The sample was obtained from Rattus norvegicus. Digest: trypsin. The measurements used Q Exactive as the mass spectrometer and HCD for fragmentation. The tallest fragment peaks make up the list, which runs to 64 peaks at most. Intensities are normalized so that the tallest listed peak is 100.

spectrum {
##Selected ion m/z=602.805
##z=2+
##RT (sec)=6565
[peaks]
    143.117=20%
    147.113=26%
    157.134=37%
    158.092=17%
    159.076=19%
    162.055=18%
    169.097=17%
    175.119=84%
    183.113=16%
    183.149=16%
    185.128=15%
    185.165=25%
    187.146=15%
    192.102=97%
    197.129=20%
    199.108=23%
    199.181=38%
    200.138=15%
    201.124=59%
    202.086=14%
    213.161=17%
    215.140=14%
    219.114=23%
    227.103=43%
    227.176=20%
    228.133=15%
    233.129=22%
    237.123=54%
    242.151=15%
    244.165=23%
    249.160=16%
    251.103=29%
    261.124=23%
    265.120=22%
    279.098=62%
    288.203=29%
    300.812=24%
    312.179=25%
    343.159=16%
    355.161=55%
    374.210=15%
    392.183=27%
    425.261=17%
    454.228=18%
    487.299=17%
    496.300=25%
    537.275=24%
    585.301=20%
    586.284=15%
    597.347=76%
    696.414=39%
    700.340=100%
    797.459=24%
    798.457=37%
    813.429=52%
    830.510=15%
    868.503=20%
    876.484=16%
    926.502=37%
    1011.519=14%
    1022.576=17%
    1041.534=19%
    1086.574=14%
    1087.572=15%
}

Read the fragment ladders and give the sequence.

Given a precursor m/z of 602.805 and a charge of 2+, the neutral mass equals 1203.595 Da.

Starting from water plus a proton (19.018), the y series reads from the C-terminus:
y1 175.119: +156.101 = R
y ion 537.275: +362.156 = a gap, left open
y ion 700.340: +163.065 = Y
y ion 813.429: +113.089 = L/I
y ion 926.502: +113.073 = L/I
y ion 1041.534: +115.032 = D
Subtract the last y ion from the whole peptide (MH+): 163.07 = Y

b series read N-terminus first; origin at a proton (1.007):
b2 279.098: +278.091 = possibly D + Y, or F + M, or M + M(+15.99) (order not shown)
b3 392.183: +113.085 = L/I

These singly charged ions give only part of the sequence: YDLLY<362.156>R. I and L are not distinguished.

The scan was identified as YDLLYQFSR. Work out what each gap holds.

362.156: QFS, 362.159 by calculation
Its calculated mass is 1203.592 Da, and the precursor gives 1203.595.

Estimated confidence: 0.99
Peak identities:
y1-NH3	158.092
y1	175.119
a2	251.103
b2	279.098
b3	392.183
y4	537.275
y5	700.340
y6	813.429
y7	926.502
y8	1041.534